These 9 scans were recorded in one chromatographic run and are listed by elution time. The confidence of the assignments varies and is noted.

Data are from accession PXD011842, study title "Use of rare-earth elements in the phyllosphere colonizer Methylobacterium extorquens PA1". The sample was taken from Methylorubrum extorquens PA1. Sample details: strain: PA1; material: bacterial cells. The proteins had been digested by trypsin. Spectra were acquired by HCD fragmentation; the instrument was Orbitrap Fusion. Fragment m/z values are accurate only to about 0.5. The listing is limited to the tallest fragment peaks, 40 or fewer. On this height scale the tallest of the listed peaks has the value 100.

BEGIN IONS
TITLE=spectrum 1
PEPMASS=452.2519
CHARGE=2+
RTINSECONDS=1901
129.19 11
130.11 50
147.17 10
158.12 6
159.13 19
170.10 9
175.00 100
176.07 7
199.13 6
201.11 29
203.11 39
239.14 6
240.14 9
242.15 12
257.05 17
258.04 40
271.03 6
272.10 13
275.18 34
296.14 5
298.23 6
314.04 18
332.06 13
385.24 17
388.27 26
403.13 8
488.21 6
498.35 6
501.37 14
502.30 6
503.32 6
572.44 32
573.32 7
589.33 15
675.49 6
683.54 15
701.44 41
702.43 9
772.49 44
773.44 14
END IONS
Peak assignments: 147.17 [y1 +K] | 275.18 [y2 +Q] | 388.27 [y3 +I] | 501.37 [y4 +L] | 572.44 [y5 +A] | 701.44 [y6 +E] | 772.49 [y7 +A] | 203.11 [b2 +MA] | 332.06 [b3 +E] | 403.13 [b4 +A] | 129.19 [y1-H2O] | 130.11 [y1-NH3] | 314.04 [b3-H2O] | 385.24 [b4-H2O] | 498.35 [b5-H2O] | 175.00 [a2] | 488.21 [a5] | 502.30 [y4 13C] | 573.32 [y5 13C] | 702.43 [y6 13C] | 773.44 [y7 13C]
Peptide matches: {"MAEALIQK": "very strong, 99%"}
Molecular formula: C39H70N10O12S; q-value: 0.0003; Taxon: Methylorubrum extorquens; Neutral mass: 902.489 Da; Residues whose order the peaks leave open: none

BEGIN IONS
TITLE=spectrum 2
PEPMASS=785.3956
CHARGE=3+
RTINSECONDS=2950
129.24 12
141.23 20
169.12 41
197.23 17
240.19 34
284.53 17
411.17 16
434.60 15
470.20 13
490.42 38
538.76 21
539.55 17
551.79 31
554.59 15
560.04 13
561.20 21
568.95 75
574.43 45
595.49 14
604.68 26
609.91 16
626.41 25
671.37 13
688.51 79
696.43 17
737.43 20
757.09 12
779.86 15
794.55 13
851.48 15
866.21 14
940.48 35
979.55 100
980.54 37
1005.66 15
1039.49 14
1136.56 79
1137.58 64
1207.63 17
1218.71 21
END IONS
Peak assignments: 696.43 [y6] | 940.48 [y8 +DE] | 1039.49 [y9 +V] | 1136.56 [y10 +P] | 568.95 [y10++] | 1207.63 [y11 +A] | 604.68 [y11++] | 688.51 [y13++ +PA] | 470.20 [b4] | 737.43 [b7 +VPA] | 794.55 [b8 +G] | 851.48 [b9 +G] | 979.55 [b10 +Q] | 490.42 [b10++] | 538.76 [b11++ +P] | 574.43 [b12++ +A] | 1218.71 [b13 +A] | 609.91 [b13++] | 595.49 [y11-H2O++ or y5] | 980.54 [b10 13C] | 1137.58 [y10 13C]
Peptide matches: {"IAERVPAGGQPAAPVDETFDASR": "very strong, 99%"}
Molecular formula: C101H160N30O35; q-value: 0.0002; Taxon: Methylorubrum extorquens; Neutral mass: 2353.165 Da; Residues whose order the peaks leave open: I1-R4, V5-A7, D16-E17, T18-R23

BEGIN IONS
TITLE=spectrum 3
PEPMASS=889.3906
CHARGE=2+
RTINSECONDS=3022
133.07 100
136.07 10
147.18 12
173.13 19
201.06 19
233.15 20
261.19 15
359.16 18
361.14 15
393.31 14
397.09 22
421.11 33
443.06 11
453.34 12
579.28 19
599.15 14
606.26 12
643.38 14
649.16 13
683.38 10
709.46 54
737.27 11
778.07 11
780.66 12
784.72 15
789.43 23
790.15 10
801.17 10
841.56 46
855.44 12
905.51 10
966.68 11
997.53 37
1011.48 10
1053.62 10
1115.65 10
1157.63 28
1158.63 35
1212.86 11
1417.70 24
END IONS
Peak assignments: 147.18 [y1 +K] | 397.09 [y3 +SY] | 841.56 [y7] | 421.11 [y7++] | 997.53 [y9 +GV] | 1157.63 [y10 +C[Carbamidomethyl]] | 579.28 [y10++] | 1417.70 [y12 +PY] | 709.46 [y12++] | 789.43 [y13++ +C[Carbamidomethyl]] | 201.06 [b2 +SL] | 361.14 [b3 +C[Carbamidomethyl]] | 606.26 [y5-H2O] | 173.13 [a2] | 136.07 [immonium Y]
Peptide matches: {"SLC[Carbamidomethyl]PYC[Carbamidomethyl]GVGC[Carbamidomethyl]QVSYK": "very strong, 99%"}
Molecular formula: C75H116N20O24S3; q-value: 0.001; Neutral mass: 1776.767 Da; Residues whose order the peaks leave open: S1-L2, P4-Y5, G7-V8, G9-V12, S13-Y14

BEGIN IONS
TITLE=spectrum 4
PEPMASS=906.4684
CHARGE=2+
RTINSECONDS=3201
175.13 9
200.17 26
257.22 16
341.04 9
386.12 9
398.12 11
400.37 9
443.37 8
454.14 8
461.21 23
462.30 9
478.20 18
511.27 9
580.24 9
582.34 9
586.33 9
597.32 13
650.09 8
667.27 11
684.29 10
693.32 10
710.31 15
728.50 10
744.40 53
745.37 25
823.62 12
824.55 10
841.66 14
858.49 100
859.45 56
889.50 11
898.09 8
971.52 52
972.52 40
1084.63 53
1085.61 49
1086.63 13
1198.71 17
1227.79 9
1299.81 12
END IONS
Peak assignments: 175.13 [y1 +R] | 461.21 [y4 +AQS] | 744.40 [y7 +PAD] | 858.49 [y8 +N] | 971.52 [y9 +I] | 1084.63 [y10 +L] | 650.09 [y12++ +TI] | 200.17 [b2 +AQ] | 257.22 [b3 +G] | 386.12 [b4 +E] | 728.50 [b7 +QTI] | 443.37 [y4-H2O] | 597.32 [b6-H2O] | 710.31 [b7-H2O] | 462.30 [y4 13C] | 745.37 [y7 13C] | 859.45 [y8 13C] | 972.52 [y9 13C]
Peptide matches: {"AQGEQTILINPADAQSR": "very strong, 99%"}
Molecular formula: C75H126N24O28; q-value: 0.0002; Neutral mass: 1810.922 Da; Residues whose order the peaks leave open: A1-Q2, T6-I7, P11-D13, A14-S16

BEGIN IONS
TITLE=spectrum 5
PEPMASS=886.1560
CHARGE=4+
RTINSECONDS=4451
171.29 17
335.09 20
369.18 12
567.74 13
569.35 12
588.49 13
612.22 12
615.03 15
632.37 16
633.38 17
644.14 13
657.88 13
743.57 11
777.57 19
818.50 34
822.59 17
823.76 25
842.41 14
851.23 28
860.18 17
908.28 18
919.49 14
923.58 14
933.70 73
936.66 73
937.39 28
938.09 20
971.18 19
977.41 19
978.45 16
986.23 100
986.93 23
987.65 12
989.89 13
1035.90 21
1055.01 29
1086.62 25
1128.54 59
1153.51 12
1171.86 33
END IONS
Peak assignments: 335.09 [y2 +C[Carbamidomethyl]R] | 644.14 [y5 +GHD] | 743.57 [y6 +V] | 633.38 [y11++] | 822.59 [y14++ +C[Carbamidomethyl]AF] | 936.66 [y17++ +GNG] | 986.23 [y18++ +V] | 657.88 [y18+++] | 1035.90 [y19++ +V] | 919.49 [y27+++] | 971.18 [y29+++ +PG] | 632.37 [b6] | 369.18 [b4-H2O] | 777.57 [b17-H2O++]
Peptide matches: {"EGVTMNPGTAGGGLETVVGNGC[Carbamidomethyl]AFLANSHVGHDC[Carbamidomethyl]R": "strong, 90%"}
Molecular formula: C145H229N47O51S3; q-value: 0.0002; Taxon: Methylorubrum extorquens; Neutral mass: 3540.595 Da; Residues whose order the peaks leave open: E1-N6, P7-G8, T9-T16, G19-G21, C22-F24, L25-H29, G31-D33, C34-R35

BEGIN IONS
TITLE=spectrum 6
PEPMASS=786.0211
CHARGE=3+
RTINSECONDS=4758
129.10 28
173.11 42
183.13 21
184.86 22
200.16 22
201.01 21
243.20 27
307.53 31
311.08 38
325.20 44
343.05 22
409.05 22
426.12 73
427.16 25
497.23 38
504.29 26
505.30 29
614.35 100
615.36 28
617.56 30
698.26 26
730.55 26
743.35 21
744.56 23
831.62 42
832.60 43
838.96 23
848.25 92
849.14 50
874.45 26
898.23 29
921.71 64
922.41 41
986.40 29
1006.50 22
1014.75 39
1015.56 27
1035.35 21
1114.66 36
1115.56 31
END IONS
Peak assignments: 614.35 [y5] | 743.35 [y6 +E] | 848.25 [y13++] | 921.71 [y14++ +F] | 1014.75 [y16++ +DA] | 343.05 [y2-H2O] | 838.96 [y13-H2O++] | 183.13 [b2-H2O] | 311.08 [b3-H2O] | 426.12 [b4-H2O] | 497.23 [b5-H2O] | 173.11 [a2] | 615.36 [y5 13C]
Peptide matches: {"EAQDAFPC[Carbamidomethyl]HWEELEPGVWR": "strong, 90%"}
Molecular formula: C106H146N28O32S; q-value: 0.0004; Taxon: Methylorubrum extorquens; Neutral mass: 2355.041 Da; Residues whose order the peaks leave open: E1-Q3, D4-A5, P7-L13, P15-R19

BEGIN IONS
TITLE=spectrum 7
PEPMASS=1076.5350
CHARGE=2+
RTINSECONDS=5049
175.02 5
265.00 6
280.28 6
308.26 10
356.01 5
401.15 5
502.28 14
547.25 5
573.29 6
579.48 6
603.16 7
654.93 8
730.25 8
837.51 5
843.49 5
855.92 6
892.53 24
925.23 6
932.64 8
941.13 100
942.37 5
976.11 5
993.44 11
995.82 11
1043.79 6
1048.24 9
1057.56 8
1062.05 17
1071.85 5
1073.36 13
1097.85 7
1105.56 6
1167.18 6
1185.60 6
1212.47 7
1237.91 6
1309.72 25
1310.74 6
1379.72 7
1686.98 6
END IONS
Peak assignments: 175.02 [y1 +R] | 401.15 [y3 +PE] | 502.28 [y4 +T] | 730.25 [y6 +ID] | 1097.85 [y9 +FYG] | 1212.47 [y10 +D] | 1309.72 [y11 +P] | 1686.98 [y14 +ITY] | 892.53 [y15++ +P] | 941.13 [y16++ +P] | 579.48 [b6] | 843.49 [b8 +TY] | 1310.74 [y11 13C]
Peptide matches: {"IASPPITYPDFYGIDTPER": "very strong, 99%"}
Molecular formula: C100H146N22O31; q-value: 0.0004; Taxon: Methylorubrum extorquens; Neutral mass: 2151.055 Da; Residues whose order the peaks leave open: I1-S3, T7-Y8, F11-G13, I14-D15, P17-E18

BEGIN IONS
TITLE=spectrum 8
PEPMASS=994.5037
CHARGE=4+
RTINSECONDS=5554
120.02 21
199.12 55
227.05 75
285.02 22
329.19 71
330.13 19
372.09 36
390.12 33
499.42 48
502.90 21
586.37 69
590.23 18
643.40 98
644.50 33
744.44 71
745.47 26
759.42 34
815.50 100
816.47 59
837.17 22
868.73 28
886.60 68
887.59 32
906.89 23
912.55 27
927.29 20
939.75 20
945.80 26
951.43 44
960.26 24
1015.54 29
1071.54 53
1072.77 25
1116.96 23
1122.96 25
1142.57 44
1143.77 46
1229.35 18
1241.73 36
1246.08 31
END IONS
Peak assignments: 329.19 [y3 +GPR] | 499.42 [y5 +GL] | 586.37 [y6 +S] | 643.40 [y7 +G] | 744.44 [y8 +T] | 815.50 [y9 +A] | 886.60 [y10 +A] | 1071.54 [y12 +GQ] | 1142.57 [y13 +A] | 1241.73 [y14 +V] | 759.42 [b7] | 1122.96 [b21++] | 199.12 [a2] | 120.02 [immonium F] | 644.50 [y7 13C] | 745.47 [y8 13C]
Peptide matches: {"ILFEGAQGALLDVDHGTYPFVTSSNTVAGQAATGSGLGPR": "strong, 90%"}
Molecular formula: C175H272N48O58; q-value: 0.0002; Taxon: Methylorubrum extorquens; Neutral mass: 3973.986 Da; Residues whose order the peaks leave open: I1-Q7, G8-V21, T22-T26, G29-Q30, G36-L37, G38-R40

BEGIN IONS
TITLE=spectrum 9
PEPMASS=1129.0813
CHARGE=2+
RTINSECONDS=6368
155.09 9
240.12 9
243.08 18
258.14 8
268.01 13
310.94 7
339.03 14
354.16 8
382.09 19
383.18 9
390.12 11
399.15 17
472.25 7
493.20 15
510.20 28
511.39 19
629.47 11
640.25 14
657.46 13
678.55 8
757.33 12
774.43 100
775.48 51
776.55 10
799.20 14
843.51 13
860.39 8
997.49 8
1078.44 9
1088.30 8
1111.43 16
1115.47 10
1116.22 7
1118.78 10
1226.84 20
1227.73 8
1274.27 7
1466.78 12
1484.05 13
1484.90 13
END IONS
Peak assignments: 774.43 [y7] | 258.14 [b2 +EK] | 860.39 [b8] | 1226.84 [b12] | 1484.05 [b15 +GSI] | 240.12 [b2-H2O] | 843.51 [b8-NH3] | 1466.78 [b15-NH3] | 997.49 [b10-NH3 or b20++] | 775.48 [y7 13C] | 1227.73 [b12 13C] | 1484.90 [b15 13C]
Peptide matches: {"EKAGEDVMGPIVGSIPGLNQFV": "weak, 60%", "something else": "weak, 40%"}
Neutral mass: 2256.148 Da